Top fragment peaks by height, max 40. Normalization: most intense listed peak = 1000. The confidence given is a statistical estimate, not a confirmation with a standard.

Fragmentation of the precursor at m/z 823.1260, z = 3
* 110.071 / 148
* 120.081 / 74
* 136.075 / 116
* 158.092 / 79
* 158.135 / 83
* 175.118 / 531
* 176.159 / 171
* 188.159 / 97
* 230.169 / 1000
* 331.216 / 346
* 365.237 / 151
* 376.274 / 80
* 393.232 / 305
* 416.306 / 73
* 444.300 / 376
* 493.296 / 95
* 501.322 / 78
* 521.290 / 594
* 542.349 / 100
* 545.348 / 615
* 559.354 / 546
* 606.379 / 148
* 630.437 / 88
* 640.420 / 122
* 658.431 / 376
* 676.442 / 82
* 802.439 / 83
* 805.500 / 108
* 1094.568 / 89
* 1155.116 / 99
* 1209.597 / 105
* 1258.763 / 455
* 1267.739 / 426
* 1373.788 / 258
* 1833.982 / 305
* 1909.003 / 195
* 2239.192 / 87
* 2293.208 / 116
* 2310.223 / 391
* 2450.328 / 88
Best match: (tmt)-YQLPFTDDK(tmt)VQDALSLR
Reliability: confident
Modified residues: a TMT 6/10/11-plex tag on the N-terminus and a TMT 6/10/11-plex tag on K9; Chemical formula: C106[13C]8H181N25[15N]2O33; Precursor error: +1.5 ppm; Share of listed intensity explained: 55%; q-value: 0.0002; Protein: Uncharacterized protein (NEMVEDRAFT_v1g203598, A7RXG7); Location: 414-430; Organism: Nematostella vectensis; Observed mass: 2466.356 Da; Residues the ladder does not order: P4-D7, K9-V10, Q11-D12, A13-L16
Peak assignments: 230.169 [tag ion] | 521.290 [b2] | 559.354 [y5] | 175.118 [y1] | 1258.763 [y9] | 393.232 [b1] | 1833.982 [y14] | 1373.788 [y10] | 1909.003 [b12] | 365.237 [a1] | 606.379 [a3] | 136.075 [immonium Y] | 1209.597 [b8] | 493.296 [a2] | 1094.568 [b7] | 802.439 [y7] | 158.092 [y1-NH3] | 120.081 [immonium F]

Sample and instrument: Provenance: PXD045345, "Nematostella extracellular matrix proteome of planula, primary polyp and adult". Species: Nematostella vectensis. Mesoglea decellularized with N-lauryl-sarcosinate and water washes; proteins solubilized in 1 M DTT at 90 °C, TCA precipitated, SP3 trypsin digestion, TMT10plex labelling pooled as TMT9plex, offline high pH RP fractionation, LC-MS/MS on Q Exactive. Recorded for this sample: material: decellularized mesoglea (extracellular matrix). Enzyme used for proteolysis: trypsin. Data acquired on Q Exactive.